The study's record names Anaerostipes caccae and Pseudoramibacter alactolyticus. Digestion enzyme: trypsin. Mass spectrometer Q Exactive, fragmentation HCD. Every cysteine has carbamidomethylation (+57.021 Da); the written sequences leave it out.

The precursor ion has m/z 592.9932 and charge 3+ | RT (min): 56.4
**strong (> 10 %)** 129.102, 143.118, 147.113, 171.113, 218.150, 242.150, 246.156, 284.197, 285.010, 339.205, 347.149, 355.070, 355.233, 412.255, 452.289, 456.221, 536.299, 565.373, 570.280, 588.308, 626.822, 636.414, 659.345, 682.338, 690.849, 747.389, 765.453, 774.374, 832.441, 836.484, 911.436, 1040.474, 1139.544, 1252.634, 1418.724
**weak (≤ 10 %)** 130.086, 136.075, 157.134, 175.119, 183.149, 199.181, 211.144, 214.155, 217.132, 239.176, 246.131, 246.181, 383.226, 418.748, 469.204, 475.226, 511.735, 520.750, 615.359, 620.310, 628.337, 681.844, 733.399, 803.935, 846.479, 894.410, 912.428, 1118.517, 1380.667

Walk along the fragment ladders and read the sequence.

Neutral mass 1775.958 Da (precursor m/z 592.9932, 3+).

y ions in order from the C-terminus, measured from water plus a proton (19.018):
y1 175.119: +156.101 = R
y2 246.156: +71.037 = A
y4 475.226: +229.070 = a gap consistent with D + N
y5 588.308: +113.082 = L/I
y6 659.345: +71.037 = A
y7 774.374: +115.029 = D
y8 911.436: +137.062 = H
y9 1040.474: +129.038 = E
y10 1139.544: +99.070 = V
y11 1252.634: +113.090 = L/I
From the last y ion to the whole peptide (MH+): 524.33 = a gap (residues unknown)

b ions read from the N-terminal end; the starting point is a proton (1.007):
b2 171.113: +170.106 = a gap consistent with A + V, or G + L/I
b3 284.197: +113.084 = L/I

Given the precursor mass, the b ion at 284.197 and the y ion at 1252.634 break bonds that are 241.14 apart: a gap consistent with L/I + Q

Reading, N- to C-terminus: [170.106 Da]L[241.14 Da]LVEHDAL[229.070 Da]AR (unresolved stretches are given as masses). L stands for leucine or isoleucine, which have the same mass.

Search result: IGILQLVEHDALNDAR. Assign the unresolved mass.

170.106 = IG (calculated 170.106)
241.14 = LQ (calculated 241.143)
229.070 = ND (calculated 229.070)
Its calculated mass is 1775.953 Da, and the precursor gives 1775.958.

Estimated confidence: confident, 99%
Peak assignments: [(143.118, "a2"), (171.113, "b2"), (175.119, "y1"), (214.155, "LQ-CO internal"), (242.150, "LQ internal"), (246.156, "y2"), (284.197, "b3"), (355.233, "ILQ internal"), (412.255, "GILQ internal"), (456.221, "y8²⁺"), (475.226, "y4"), (511.735, "y9-H2O²⁺"), (570.280, "y10²⁺"), (588.308, "y5"), (626.822, "y11²⁺"), (659.345, "y6"), (681.844, "y12-H2O²⁺"), (682.338, "y12-NH3²⁺"), (690.849, "y12²⁺"), (747.389, "y13²⁺"), (774.374, "y7"), (803.935, "y14²⁺"), (832.441, "y15²⁺"), (894.410, "y8-NH3"), (911.436, "y8"), (1040.474, "y9"), (1139.544, "y10"), (1252.634, "y11")]